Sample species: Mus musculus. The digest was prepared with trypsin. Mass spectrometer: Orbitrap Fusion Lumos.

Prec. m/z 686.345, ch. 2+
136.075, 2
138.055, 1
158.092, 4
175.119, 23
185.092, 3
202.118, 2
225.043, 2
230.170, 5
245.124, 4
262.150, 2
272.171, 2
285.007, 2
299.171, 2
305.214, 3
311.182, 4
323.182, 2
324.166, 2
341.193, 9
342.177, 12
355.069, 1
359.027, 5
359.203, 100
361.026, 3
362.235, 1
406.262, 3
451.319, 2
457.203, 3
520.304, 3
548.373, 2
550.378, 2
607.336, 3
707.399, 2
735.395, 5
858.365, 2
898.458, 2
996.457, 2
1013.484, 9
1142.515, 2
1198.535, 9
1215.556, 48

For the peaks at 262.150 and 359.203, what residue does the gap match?
The two peaks differ by 97.053; this matches proline (P), residue mass 97.053.

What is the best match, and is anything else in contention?
[+304.2071]-TNSQYDPSR - confident

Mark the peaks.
[(359.203, "y3"), (175.119, "y1"), (342.177, "y3-NH3"), (1013.484, "b6"), (341.193, "y3-H2O"), (735.395, "b4"), (245.124, "y2-NH3"), (158.092, "y1-NH3"), (305.214, "intact tag"), (406.262, "b1"), (520.304, "b2"), (607.336, "b3"), (185.092, "int. PS"), (457.203, "y4-NH3"), (707.399, "a4"), (136.075, "imm. Y"), (898.458, "b5"), (262.150, "y2"), (996.457, "b6-NH3")]

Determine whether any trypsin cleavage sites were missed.
No site was missed.

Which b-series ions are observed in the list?
b1, b2, b3, b4, b5 and b6.

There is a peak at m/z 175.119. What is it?
Assignment for m/z 175.119: y1, i.e. the last residue (R), charge 1+.

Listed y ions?
y1, y2 and y3.